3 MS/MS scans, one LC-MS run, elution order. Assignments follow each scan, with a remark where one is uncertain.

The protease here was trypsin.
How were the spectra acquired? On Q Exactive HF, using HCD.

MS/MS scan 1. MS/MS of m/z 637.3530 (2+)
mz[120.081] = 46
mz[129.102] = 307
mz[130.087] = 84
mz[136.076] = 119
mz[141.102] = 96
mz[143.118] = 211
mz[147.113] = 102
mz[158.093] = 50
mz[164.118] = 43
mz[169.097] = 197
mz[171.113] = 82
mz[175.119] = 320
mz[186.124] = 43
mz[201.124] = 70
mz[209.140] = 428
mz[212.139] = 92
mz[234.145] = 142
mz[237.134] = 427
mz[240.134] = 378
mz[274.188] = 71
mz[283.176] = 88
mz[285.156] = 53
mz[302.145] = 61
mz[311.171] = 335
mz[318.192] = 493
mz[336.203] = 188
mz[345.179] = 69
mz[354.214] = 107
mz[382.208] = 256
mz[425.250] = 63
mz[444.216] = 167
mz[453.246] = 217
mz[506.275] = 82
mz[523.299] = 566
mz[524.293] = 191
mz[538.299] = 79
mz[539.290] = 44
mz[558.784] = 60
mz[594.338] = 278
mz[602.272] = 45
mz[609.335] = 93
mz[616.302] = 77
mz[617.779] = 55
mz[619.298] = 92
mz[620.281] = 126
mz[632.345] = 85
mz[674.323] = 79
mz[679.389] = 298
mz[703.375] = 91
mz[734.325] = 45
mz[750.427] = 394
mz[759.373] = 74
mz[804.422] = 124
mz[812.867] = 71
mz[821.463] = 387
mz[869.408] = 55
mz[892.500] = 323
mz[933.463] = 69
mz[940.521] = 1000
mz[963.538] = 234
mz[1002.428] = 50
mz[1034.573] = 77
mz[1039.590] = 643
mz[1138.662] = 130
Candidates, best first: {"APAAARELAEFK": "45%", "LGYFLALTGYR": "15%", "anything else": "40%"}
More than one sequence is compatible with the scan.
Neutral mass: 1272.691 Da
Peak identities, assuming the first: y1 147.113; y9 1034.573; b2 169.097; b3 240.134; b4 311.171; b5 382.208; y1-H2O 129.102; y1-NH3 130.087; a2 141.102; a3 212.139; a4 283.176; a5 354.214; immonium F 120.081

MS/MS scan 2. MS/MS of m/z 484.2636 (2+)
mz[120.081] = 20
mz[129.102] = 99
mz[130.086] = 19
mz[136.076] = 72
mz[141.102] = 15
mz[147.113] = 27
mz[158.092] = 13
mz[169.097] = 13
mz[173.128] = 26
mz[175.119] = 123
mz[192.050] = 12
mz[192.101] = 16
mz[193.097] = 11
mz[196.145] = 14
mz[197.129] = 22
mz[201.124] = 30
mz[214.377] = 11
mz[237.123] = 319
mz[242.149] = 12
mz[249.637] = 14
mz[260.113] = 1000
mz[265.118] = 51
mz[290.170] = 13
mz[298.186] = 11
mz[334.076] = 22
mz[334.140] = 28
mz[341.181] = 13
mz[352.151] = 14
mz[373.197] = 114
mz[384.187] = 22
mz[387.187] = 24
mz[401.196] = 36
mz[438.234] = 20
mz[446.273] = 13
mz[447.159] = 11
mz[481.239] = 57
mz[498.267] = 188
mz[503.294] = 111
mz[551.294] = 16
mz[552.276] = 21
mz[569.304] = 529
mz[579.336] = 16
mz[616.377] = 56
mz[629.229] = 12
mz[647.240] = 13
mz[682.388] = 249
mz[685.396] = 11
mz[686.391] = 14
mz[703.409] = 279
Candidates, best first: {"TYSLGSALR": "90%"}
Matched intensity: 28% | Neutral mass: 966.513 Da
Peak identities: y1 175.119; y4 446.273; y5 503.294; y6 616.377; y7 703.409; b2 265.118; b3 352.151; y1-NH3 158.092; y7-H2O 685.396; b3-H2O 334.140; a2 237.123; immonium Y 136.076

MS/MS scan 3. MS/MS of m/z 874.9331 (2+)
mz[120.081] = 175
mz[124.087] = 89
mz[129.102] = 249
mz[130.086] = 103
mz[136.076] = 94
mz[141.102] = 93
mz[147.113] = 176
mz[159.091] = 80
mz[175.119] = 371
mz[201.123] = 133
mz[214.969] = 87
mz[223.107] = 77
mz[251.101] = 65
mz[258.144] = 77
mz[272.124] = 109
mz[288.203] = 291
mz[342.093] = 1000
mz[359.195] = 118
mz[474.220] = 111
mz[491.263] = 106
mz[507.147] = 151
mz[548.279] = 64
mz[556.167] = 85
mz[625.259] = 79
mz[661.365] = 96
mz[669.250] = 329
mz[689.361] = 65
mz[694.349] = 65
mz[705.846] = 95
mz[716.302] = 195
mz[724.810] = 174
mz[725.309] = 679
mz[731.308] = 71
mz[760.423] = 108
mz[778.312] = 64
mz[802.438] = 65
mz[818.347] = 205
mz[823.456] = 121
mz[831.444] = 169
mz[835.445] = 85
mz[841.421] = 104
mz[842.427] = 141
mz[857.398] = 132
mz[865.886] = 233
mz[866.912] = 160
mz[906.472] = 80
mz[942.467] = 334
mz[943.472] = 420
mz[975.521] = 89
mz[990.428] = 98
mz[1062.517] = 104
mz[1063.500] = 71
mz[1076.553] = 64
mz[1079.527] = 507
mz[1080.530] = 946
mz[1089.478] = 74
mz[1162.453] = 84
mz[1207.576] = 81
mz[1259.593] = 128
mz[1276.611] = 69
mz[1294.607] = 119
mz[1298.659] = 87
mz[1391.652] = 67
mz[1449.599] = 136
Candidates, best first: {"VGLGQSGDEAGFQLSQR": "75%", "anything else": "25%"}
Neutral mass: 1747.852 Da
Peak identities: y1 175.119; y7 835.445; y8 906.472; y11 1207.576; y12 1294.607; a2 129.102; immonium F 120.081